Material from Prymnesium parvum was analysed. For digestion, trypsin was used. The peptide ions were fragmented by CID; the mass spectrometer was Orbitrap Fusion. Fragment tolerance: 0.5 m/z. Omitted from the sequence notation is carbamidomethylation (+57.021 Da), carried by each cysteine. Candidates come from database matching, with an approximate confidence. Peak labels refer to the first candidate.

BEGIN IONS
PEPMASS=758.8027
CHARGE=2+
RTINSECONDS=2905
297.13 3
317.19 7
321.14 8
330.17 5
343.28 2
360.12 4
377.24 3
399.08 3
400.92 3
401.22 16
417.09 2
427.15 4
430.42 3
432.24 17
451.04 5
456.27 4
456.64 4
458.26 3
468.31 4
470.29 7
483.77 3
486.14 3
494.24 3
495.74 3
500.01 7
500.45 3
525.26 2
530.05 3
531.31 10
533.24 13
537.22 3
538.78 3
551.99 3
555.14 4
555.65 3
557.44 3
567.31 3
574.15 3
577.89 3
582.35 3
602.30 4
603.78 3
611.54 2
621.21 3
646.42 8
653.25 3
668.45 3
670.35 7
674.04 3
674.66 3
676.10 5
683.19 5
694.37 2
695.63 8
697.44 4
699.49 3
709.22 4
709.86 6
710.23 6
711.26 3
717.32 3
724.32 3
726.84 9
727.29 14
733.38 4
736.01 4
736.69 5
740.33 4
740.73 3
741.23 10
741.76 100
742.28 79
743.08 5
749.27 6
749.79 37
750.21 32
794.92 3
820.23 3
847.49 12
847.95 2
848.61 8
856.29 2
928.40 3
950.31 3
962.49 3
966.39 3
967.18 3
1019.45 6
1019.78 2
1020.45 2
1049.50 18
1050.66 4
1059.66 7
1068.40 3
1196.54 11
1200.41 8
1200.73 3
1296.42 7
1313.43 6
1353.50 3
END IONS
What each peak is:
317.19: y3 +LGK
432.24: y4 +D
533.24: y5 +T
646.42: y6 +L
847.49: y8 +SN
962.49: y9 +D
1049.50: y10 +S
1196.54: y11 +M(ox)
321.14: b2 +CC
555.14: b4 +M(ox)S
1200.41: b10
1313.43: b11 +L
537.22: b4-H2O
966.39: b8-H2O
1068.40: b9-NH3
1296.42: b11-NH3
1353.50: b12-NH3
749.79: precursor-H2O++
1050.66: y10 13C
Candidates, best first:
  CCM(ox)SDSNLTDLGK | 0.99
Modifications: oxidation on M3
Elemental formula: C57H97N17O25S3
Backbone bonds with an ion: 9 of 12
Observed mass: 1515.591 Da
Residues the ladder does not order: S6-N7, G12-K13